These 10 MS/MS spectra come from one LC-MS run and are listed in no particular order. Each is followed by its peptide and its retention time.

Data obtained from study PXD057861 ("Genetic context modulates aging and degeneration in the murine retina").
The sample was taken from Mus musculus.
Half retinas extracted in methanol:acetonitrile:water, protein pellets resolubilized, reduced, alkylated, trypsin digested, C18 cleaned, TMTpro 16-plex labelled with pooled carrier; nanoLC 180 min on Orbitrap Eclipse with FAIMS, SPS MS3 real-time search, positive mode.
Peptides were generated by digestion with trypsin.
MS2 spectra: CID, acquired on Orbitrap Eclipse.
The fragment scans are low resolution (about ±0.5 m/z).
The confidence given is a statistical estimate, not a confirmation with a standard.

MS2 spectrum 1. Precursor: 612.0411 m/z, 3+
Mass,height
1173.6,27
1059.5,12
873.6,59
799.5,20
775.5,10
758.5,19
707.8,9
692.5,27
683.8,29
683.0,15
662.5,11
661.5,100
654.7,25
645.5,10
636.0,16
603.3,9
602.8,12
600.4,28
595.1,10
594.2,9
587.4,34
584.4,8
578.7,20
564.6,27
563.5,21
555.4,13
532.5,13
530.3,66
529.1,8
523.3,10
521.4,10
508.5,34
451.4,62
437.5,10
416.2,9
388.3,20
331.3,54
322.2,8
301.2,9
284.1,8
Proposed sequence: [TMTpro]-VQLLDWNPLK[TMTpro]
Reliability: 0.99
Also possible: -
Fragment matches:
* 322.2 = y3-H2O++
* 331.3 = y3++
* 388.3 = y4++
* 437.5 = b5++
* 451.4 = y1+
* 521.4 = b6-H2O++
* 530.3 = b6++
* 532.5 = b2+
* 564.6 = y2+
* 587.4 = b7++
* 636.0 = b8++
* 645.5 = b3+
* 661.5 = y3+
* 662.5 = y3+ iso1
* 692.5 = b9++
* 758.5 = b4+ or y4-NH3+
* 775.5 = y4+
* 873.6 = b5+
* 1059.5 = b6+
* 1173.6 = b7+
Recorded at 122.7 min

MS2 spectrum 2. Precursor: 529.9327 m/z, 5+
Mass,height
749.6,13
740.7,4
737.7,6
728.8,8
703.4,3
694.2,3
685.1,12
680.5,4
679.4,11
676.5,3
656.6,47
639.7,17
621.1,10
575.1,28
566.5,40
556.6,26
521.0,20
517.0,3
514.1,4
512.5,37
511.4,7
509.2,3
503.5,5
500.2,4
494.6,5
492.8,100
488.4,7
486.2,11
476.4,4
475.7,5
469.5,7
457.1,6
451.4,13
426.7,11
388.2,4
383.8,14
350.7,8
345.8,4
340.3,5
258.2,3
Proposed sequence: [TMTpro]-K[TMTpro]VNVVEQEK[TMTpro]IDK[TMTpro]
Reliability: 0.99
Also possible: -
Fragment matches:
* 451.4 = y1+
* 556.6 = y4++
* 566.5 = y2+
* 575.1 = b5++
* 621.1 = y5++
* 639.7 = b6++
* 656.6 = b9+++
* 679.4 = y3+
* 680.5 = y3+ iso1
* 685.1 = y6++
* 737.7 = b1+
* 749.6 = y7++
Recorded at 61.5 min

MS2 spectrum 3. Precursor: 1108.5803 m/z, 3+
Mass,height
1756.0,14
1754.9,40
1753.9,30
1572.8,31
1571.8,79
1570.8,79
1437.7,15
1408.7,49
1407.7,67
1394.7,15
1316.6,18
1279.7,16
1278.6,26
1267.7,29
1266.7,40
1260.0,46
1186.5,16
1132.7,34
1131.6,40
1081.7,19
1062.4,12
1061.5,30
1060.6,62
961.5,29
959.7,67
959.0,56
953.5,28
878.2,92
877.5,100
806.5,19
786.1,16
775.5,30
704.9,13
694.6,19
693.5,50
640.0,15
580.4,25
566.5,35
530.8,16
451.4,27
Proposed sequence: [TMTpro]-VENGAWVAFEYPDFQGQQFILEK[TMTpro]
Reliability: 0.99
Also possible: -
Fragment matches:
* 451.4 = y1+
* 530.8 = b7++
* 566.5 = b8++
* 580.4 = y2+
* 640.0 = b9++
* 693.5 = y3+
* 694.6 = y3+ iso1
* 775.5 = b5+
* 786.1 = b11++
* 806.5 = y4+
* 877.5 = y12++
* 953.5 = y5+
* 959.0 = y13++
* 961.5 = b6+
* 1060.6 = b7+
* 1061.5 = b7+ iso1
* 1081.7 = y6+
* 1131.6 = b8+
* 1186.5 = b18++
* 1260.0 = b19++
* 1266.7 = y8+
* 1267.7 = y8+ iso1
* 1278.6 = b9+
* 1279.7 = b9+ iso1
* 1316.6 = b20++
* 1394.7 = y9+
* 1407.7 = b10+
* 1408.7 = b10+ iso1
* 1437.7 = b22++
* 1570.8 = b11+
* 1571.8 = b11+ iso1
* 1753.9 = y12+
* 1754.9 = y12+ iso1
Recorded at 135.8 min

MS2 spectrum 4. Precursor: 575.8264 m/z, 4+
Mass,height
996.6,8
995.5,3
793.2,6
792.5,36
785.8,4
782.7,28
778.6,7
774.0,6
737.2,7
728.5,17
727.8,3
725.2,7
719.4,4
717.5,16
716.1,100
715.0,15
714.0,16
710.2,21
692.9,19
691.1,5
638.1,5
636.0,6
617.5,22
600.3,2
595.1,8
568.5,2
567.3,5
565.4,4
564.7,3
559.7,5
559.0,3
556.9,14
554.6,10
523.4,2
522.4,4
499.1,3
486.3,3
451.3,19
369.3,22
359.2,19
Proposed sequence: [TMTpro]-K[TMTpro]PYDSANAQHEK[TMTpro]
Reliability: 0.99
Also possible: -
Fragment matches:
* 359.2 = y3++
* 369.3 = b1++
* 451.3 = y1+
* 556.9 = b4++
* 595.1 = y8++
* 600.3 = b5++
* 617.5 = b11+++
* 636.0 = b6++
* 692.9 = b7++
* 717.5 = y3+
* 728.5 = b8++
* 782.7 = y11++
* 792.5 = b9++
Recorded at 36.6 min

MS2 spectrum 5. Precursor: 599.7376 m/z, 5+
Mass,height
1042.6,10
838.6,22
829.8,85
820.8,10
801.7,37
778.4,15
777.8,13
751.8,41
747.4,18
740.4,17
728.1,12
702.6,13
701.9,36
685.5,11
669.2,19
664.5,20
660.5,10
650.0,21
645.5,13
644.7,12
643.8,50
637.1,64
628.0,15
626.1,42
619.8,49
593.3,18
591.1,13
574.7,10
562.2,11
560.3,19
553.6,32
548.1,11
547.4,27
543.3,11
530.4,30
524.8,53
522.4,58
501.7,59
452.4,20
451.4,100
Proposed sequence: [TMTpro]-THC[Carbamidomethyl]PIYLVNVSSISAGDVIAAAK[TMTpro]
Reliability: 0.99
Also possible: -
Fragment matches:
* 451.4 = y1+
* 452.4 = y1+ iso1
* 522.4 = y2+
* 543.3 = b2+
* 593.3 = y3+
* 660.5 = y11++
* 664.5 = y4+
* 685.5 = b3-H2O+
* 701.9 = b9++
* 747.4 = y13++
* 751.8 = b10++
* 777.8 = y5+
* 838.6 = b12++
Recorded at 108.7 min

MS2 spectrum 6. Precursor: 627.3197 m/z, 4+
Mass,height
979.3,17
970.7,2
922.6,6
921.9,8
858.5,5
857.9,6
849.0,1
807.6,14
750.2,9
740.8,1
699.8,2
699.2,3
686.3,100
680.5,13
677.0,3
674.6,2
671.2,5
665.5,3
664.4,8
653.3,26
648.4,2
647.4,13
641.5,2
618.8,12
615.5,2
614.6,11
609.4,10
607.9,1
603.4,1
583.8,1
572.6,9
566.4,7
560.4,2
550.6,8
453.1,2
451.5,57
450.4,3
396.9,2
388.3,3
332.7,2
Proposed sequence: [TMTpro]-EIYSHMTC[Carbamidomethyl]ATDTQNVK[TMTpro]
Reliability: 0.99
Also possible: -
Fragment matches:
* 451.5 = y1+
* 550.6 = y2+
* 647.4 = y3-NH3+
* 648.4 = y3-NH3+ iso1
* 671.2 = y9++
* 750.2 = b10++
* 807.6 = b11++
* 921.9 = b13++
* 979.3 = b14++
Recorded at 61.1 min

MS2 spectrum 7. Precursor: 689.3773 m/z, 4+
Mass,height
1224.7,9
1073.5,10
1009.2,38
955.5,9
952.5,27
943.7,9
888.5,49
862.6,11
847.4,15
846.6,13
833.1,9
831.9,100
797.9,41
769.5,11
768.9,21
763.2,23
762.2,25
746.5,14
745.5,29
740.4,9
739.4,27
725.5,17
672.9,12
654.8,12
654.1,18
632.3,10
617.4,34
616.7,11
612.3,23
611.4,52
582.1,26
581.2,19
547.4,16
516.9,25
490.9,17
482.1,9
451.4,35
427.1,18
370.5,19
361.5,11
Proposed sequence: [TMTpro]-VEVITGEEAESNVLQIQC[Carbamidomethyl]K[TMTpro]
Reliability: 0.99
Also possible: -
Fragment matches:
* 370.5 = y3++
* 451.4 = y1+
* 490.9 = y5++
* 547.4 = y6++
* 611.4 = y2+
* 612.3 = y2+ iso1
* 632.3 = b3+
* 654.1 = y8++
* 739.4 = y3+
* 740.4 = y3+ iso1
* 745.5 = b4+
* 746.5 = b4+ iso1
* 762.2 = y10++
* 831.9 = b13++
* 846.6 = b5+
* 952.5 = b15++
* 955.5 = y14++
Recorded at 102.2 min

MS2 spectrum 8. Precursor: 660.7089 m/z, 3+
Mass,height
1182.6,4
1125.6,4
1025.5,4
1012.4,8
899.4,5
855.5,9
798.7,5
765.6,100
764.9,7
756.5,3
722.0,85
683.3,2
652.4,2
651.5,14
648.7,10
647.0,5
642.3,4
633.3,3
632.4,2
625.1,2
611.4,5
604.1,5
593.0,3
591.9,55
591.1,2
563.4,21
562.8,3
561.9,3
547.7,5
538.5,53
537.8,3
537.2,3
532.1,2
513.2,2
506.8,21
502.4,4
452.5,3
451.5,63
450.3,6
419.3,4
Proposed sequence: [TMTpro]-C[Carbamidomethyl]FASEIIGFLSK[TMTpro]
Reliability: 0.99
Also possible: -
Fragment matches:
* 451.5 = y1+
* 452.5 = y1+ iso1
* 506.8 = b6++
* 538.5 = y2+
* 563.4 = b7++
* 591.9 = b8++
* 651.5 = y3+
* 652.4 = y3+ iso1
* 683.3 = b3+
* 722.0 = b10++
* 765.6 = b11++
* 855.5 = y5+
* 899.4 = b5+
* 1012.4 = b6+
* 1125.6 = b7+
* 1182.6 = b8+
Recorded at 139.9 min

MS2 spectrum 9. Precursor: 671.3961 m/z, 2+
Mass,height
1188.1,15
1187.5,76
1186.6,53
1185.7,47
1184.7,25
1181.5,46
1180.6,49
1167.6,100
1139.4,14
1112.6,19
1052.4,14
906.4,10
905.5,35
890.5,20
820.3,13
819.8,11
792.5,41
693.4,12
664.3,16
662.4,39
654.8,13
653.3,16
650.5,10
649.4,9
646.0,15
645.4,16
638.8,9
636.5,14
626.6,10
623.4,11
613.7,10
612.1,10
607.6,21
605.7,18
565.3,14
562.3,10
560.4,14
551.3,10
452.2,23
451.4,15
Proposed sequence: [TMTpro]-FLQVLFDR
Reliability: 0.99
Also possible: -
Fragment matches:
* 452.2 = b1+
* 565.3 = b2+
* 649.4 = y5+
* 662.4 = p-H2O++
* 693.4 = b3+
* 792.5 = b4+
* 890.5 = y7+
* 905.5 = b5+
* 906.4 = b5+ iso1
* 1052.4 = b6+
* 1167.6 = b7+
Recorded at 125.6 min

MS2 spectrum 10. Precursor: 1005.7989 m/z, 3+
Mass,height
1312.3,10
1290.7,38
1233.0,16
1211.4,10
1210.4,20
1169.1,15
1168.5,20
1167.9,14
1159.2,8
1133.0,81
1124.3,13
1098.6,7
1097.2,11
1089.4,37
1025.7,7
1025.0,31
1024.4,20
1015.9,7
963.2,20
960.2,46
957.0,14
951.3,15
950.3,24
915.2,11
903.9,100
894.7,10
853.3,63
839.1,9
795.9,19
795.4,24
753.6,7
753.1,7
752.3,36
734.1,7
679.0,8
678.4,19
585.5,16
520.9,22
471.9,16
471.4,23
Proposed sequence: [Acetyl]-SGSYDEASEEITDSFWEVGNYK[TMTpro]R
Reliability: 0.99
Also possible: -
Fragment matches:
* 471.4 = y5++
* 520.9 = y6++
* 585.5 = y7++
* 678.4 = y8++
* 752.3 = b7+
* 753.6 = y3-NH3+
* 795.4 = y10++
* 839.1 = b8+
* 853.3 = y11++
* 903.9 = y12++
* 915.2 = b16-H2O++ or y20+++
* 950.3 = b9-H2O+
* 951.3 = b9-H2O+ iso1
* 960.2 = y13++
* 1025.0 = y14++
* 1089.4 = y15++
* 1097.2 = b10+
* 1133.0 = y16++
* 1159.2 = y17-H2O++
* 1168.5 = y17++
* 1210.4 = b11+
* 1211.4 = b11+ iso1
* 1233.0 = y18++
Recorded at 120.1 min